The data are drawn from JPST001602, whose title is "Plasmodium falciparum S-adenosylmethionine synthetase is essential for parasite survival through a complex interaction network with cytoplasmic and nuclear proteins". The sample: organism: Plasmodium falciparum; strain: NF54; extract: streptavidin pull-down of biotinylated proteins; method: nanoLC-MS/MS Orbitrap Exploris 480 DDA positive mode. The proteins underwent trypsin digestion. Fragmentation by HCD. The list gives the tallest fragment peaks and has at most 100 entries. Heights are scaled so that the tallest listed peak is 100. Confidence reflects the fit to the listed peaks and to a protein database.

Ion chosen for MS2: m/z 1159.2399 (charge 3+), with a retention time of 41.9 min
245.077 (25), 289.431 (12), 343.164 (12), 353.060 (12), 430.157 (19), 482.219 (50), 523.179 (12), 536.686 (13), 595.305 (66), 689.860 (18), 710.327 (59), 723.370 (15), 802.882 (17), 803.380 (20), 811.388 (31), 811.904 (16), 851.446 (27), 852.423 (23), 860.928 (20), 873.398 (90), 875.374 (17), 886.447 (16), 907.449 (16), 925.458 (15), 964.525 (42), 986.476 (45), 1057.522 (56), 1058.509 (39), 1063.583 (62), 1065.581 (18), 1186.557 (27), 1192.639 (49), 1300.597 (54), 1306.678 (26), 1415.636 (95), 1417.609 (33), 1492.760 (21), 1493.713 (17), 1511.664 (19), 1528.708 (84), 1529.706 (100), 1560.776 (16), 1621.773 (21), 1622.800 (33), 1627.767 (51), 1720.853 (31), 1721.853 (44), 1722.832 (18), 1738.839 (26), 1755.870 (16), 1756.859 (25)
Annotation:
m/z 482.219: y3 +C(+57.02)FR
m/z 595.305: y4 +I
m/z 710.327: y5 +D
m/z 873.398: y6 +Y
m/z 986.476: y7 +L
m/z 1057.522: y8 +A
m/z 1186.557: y9 +E
m/z 1300.597: y10 +N
m/z 1415.636: y11 +D
m/z 1528.708: y12 +I
m/z 1627.767: y13 +V
m/z 1755.870: y14 +Q
m/z 723.370: b7
m/z 851.446: b8 +Q
m/z 964.525: b9 +L
m/z 1063.583: b10 +V
m/z 1192.639: b11 +E
m/z 1306.678: b12 +N
m/z 1492.760: b14 +AD
m/z 1621.773: b15 +E
m/z 811.388: b15^2
m/z 1720.853: b16 +V
m/z 860.928: b16^2
m/z 1511.664: y12-17
m/z 1738.839: y14-17
m/z 1529.706: y26-18^2
m/z 802.882: b15-17^2
m/z 852.423: b16-17^2
m/z 245.077: int. DE
m/z 343.164: int. VEN
m/z 430.157: int. ENAD
m/z 803.380: b15-17^2 13C
m/z 1721.853: b16 13C
m/z 1756.859: y14 13C
First choice: NATLSVHQLVENADEVQVIDNEALYDIC(+57.02)FR
ID confidence: confident
Next best: n/a
Chemical formula: C150H235N41O52S; Calculated monoisotopic mass: 3474.6725 Da; Share of listed intensity explained: 81%; Cleavages seen: 20 of 29; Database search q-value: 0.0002